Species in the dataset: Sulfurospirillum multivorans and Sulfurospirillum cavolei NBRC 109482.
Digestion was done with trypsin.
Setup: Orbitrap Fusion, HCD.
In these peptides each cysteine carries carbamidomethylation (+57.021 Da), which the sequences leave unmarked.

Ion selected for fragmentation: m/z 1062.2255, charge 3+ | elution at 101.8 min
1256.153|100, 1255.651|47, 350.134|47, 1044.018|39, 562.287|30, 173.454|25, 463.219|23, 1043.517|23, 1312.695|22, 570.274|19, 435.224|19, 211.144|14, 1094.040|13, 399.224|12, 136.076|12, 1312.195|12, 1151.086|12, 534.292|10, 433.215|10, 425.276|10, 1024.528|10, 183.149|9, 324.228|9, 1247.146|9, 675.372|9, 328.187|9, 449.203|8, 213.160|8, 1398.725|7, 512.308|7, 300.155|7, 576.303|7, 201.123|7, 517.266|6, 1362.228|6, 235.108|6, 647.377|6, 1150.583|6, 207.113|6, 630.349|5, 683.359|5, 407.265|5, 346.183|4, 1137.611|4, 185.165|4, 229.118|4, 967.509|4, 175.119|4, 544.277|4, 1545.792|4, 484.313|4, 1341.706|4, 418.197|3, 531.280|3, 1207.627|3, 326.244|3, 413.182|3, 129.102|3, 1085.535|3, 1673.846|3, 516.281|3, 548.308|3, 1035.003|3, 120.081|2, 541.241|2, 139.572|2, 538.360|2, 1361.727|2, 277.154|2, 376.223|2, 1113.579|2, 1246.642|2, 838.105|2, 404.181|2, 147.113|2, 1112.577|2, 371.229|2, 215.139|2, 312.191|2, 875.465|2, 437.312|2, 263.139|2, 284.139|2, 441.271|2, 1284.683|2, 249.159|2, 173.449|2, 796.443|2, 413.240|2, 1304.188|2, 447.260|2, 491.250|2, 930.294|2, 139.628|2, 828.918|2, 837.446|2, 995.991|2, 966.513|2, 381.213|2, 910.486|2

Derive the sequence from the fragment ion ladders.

Neutral precursor mass: 3183.655 Da, from m/z 1062.2255 at charge 3+.

We read the y series from the C-terminus, starting from water plus a proton (19.018):
y1 175.119: +156.101 = R
y3 346.183: +171.064 = a gap (could be G + N, in either order)
y4 433.215: +87.032 = S
y5 570.274: +137.059 = H
y6 683.359: +113.085 = L/I
y7 796.443: +113.084 = L/I
y8 910.486: +114.043 = N
y9 967.509: +57.023 = G
y10 1024.528: +57.019 = G
y11 1137.611: +113.083 = L/I
y12 1284.683: +147.072 = F
y13 1341.706: +57.023 = G
y14 1398.725: +57.019 = G
y15 1545.792: +147.067 = F
y16 1673.846: +128.054 = Q
Gap from the last y ion to MH+: 1510.82 = a stretch that the mass alone does not identify

b ions: N-terminus first, starting mass one proton (1.007):
b2 235.108: +234.101 = a gap (could be A + Y, or F + S, or H + P, in either order)
b3 350.134: +115.026 = D
b4 463.219: +113.085 = L/I
b5 562.287: +99.068 = V
b6 675.372: +113.085 = L/I

From b 675.372, y 1673.846 and the neutral mass: 836.45 = a stretch that the mass alone does not identify

Reading, N- to C-terminus: [234.101]DLVL[836.45]QFGGFLGGNLLHS[171.064]R (unresolved stretches are given as masses). Mass does not tell L from I, so L stands for either.

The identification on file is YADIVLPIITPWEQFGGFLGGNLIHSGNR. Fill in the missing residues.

234.101 Da is YA, whose residues add up to 234.100.
836.45 Da is PIITPWE, whose residues add up to 836.443.
171.064 Da is GN, whose residues add up to 171.064.
Peptide mass: 3183.651 Da (calculated).

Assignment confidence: 0.99
Fragment assignments: 120.081 -> F immonium; 136.076 -> Y immonium; 175.119 -> y1; 183.149 -> LP-CO internal; 185.165 -> IV-CO internal; 201.123 -> DI-CO internal; 207.113 -> a2; 211.144 -> LP internal; 213.160 -> IV internal; 215.139 -> IT internal; 229.118 -> DI internal; 235.108 -> b2; 284.139 -> PW internal; 300.155 -> ADI internal; 312.191 -> ITP internal; 324.228 -> LPI internal; 326.244 -> IVL internal; 328.187 -> DIV internal; 346.183 -> y3; 350.134 -> b3; 399.224 -> ADIV internal; 413.182 -> PWE internal; 425.276 -> PIIT internal; 433.215 -> y4; 435.224 -> a4; 437.312 -> LPII internal; 441.271 -> DIVL internal; 463.219 -> b4; 534.292 -> a5; 541.241 -> PWEQ internal; 544.277 -> b5-H2O; 562.287 -> b5; 570.274 -> y5; 647.377 -> a6; 675.372 -> b6; 683.359 -> y6; 796.443 -> y7; 828.918 -> y16-NH3^2; 910.486 -> y8; 967.509 -> y9; 1024.528 -> y10; 1035.003 -> y19-NH3^2; 1043.517 -> y19^2; 1044.018 -> y19^2 isotope; 1085.535 -> y20-NH3^2; 1094.040 -> y20^2; 1137.611 -> y11; 1150.583 -> y21^2; 1151.086 -> y21^2 isotope; 1246.642 -> y23-H2O^2; 1247.146 -> y23-NH3^2; 1255.651 -> y23^2; 1256.153 -> y23^2 isotope; 1284.683 -> y12; 1312.195 -> y24^2; 1312.695 -> y24^2 isotope; 1341.706 -> y13; 1361.727 -> y25^2; 1362.228 -> y25^2 isotope; 1398.725 -> y14; 1545.792 -> y15; 1673.846 -> y16